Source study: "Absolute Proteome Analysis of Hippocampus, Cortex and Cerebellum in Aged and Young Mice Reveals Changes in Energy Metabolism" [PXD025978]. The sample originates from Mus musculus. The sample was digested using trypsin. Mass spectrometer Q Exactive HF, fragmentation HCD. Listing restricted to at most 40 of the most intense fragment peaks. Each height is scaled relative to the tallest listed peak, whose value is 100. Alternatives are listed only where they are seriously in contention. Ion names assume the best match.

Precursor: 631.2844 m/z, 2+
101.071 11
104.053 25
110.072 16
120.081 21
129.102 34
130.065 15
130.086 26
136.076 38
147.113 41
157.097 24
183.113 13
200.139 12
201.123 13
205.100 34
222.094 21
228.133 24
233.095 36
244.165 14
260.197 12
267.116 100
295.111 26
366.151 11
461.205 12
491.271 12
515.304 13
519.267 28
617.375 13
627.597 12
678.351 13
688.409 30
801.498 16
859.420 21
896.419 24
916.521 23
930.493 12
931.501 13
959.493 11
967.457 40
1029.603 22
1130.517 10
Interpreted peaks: y1 +K = 147.113 | y2 +I = 260.197 | y6 = 678.351 | y8 +SM = 896.419 | y9 +A = 967.457 | y10 +Y = 1130.517 | b2 +MY = 295.111 | b3 +A = 366.151 | y1-H2O = 129.102 | y1-NH3 = 130.086 | a2 = 267.116 | imm M = 104.053 | imm Y = 136.076
Matches:
1. MYASMSDCLIK | 0.99
Modifications: none | Chemical formula: C53H88N12O17S3 | Mass error: -0.8 ppm | Matched intensity: 45% | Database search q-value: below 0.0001 | From protein: Mitochondrial glutamate carrier 1 (Slc25a22, Q9D6M3)